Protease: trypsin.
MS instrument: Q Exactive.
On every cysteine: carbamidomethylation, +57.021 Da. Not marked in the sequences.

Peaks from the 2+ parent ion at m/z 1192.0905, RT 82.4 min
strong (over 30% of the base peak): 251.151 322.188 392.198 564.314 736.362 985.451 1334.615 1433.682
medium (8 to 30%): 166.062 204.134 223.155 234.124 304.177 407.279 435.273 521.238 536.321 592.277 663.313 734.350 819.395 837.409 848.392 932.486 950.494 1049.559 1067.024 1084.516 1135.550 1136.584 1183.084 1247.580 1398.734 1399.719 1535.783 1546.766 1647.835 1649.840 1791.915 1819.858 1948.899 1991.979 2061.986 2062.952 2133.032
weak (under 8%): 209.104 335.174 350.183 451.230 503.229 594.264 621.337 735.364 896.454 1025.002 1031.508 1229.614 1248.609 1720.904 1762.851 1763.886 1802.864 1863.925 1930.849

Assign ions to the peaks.
204.134 y_2 | 209.104 int(HA) | 223.155 a_2 | 251.151 b_2 | 304.177 b_3-18 | 322.188 b_3 | 335.174 y_3 | 392.198 y_4 | 407.279 a_4 | 435.273 b_4 | 451.230 int(HALE) | 503.229 y_5-18 | 521.238 y_5 | 536.321 a_5 | 564.314 b_5 | 592.277 y_6 | 621.337 b_6 | 663.313 y_7 | 734.350 y_8 | 736.362 b_7 | 819.395 b_8-18 | 837.409 b_8 | 848.392 y_9 | 896.454 b_17^2 | 932.486 b_9-18 | 950.494 b_9 | 985.451 y_10 | 1025.002 b_20^2 | 1031.508 y_20^2 | 1049.559 b_10 | 1067.024 y_21^2 | 1084.516 y_11 | 1135.550 y_22^2 | 1136.584 b_11 | 1183.084 p-18^2 | 1247.580 y_12 | 1334.615 y_13 | 1398.734 b_13 | 1433.682 y_14 | 1535.783 b_14 | 1546.766 y_15 | 1647.835 y_16 | 1649.840 b_15 | 1762.851 y_17 | 1791.915 b_17 | 1819.858 y_18 | 1948.899 y_19 | 1991.979 b_19 | 2061.986 y_20 | 2133.032 y_21

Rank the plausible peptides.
{"LHALEGDTIVSYVHNAAAEGMGK": "high"}